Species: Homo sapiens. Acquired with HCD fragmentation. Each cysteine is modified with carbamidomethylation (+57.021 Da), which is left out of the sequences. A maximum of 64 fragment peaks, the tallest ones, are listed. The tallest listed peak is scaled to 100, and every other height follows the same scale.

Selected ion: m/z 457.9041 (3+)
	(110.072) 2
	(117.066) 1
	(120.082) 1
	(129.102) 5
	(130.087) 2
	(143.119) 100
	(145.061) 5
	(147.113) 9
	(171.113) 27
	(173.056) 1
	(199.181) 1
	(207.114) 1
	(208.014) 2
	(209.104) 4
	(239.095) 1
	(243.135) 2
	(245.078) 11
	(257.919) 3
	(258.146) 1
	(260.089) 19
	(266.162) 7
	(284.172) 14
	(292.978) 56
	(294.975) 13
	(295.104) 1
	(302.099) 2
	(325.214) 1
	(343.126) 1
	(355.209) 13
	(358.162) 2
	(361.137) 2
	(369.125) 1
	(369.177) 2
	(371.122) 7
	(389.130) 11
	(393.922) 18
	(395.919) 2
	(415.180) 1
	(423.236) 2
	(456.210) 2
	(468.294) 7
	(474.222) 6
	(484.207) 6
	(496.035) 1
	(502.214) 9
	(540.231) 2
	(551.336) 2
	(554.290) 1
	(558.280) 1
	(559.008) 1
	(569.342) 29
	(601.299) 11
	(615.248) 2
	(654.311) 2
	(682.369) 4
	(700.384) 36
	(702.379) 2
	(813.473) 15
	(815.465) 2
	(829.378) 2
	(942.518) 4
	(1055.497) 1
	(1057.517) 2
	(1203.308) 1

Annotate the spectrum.
147.113 → y1 +K
284.172 → y2 +H
355.209 → y3 +A
468.294 → y4 +L
569.342 → y5 +T
700.384 → y6 +M
813.473 → y7 +L
942.518 → y8 +E
601.299 → y11^2 +SGD
171.113 → b2 +AV
258.146 → b3 +S
129.102 → y1-18
130.087 → y1-17
266.162 → y2-18
551.336 → y5-18
682.369 → y6-18
654.311 → b7-18
143.119 → a2
117.066 → int(SG-28)
145.061 → int(SG)
173.056 → int(GD)
209.104 → int(AH)
243.135 → int(EL)
245.078 → int(DE)
260.089 → int(SGD)
302.099 → int(GDE)
358.162 → int(DEL)
389.130 → int(SGDE)
415.180 → int(GDEL)
423.236 → int(TLAH)
110.072 → imm. H

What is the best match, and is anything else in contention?
1. AVSGDELMTLAHK	99%